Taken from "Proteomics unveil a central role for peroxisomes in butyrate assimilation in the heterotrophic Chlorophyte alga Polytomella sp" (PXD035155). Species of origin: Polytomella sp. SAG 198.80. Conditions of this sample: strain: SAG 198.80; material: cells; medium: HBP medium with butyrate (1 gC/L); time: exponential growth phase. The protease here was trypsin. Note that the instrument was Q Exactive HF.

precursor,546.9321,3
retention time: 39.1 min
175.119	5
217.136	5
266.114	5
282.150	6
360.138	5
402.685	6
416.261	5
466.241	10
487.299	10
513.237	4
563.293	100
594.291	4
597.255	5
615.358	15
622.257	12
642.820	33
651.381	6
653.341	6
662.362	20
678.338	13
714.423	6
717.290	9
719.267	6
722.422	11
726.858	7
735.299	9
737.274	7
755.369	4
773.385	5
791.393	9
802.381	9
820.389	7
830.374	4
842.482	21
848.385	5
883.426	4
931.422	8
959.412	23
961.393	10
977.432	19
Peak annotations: no ion series assigned
Ranked matches: none found
Observed mass: 1637.774 Da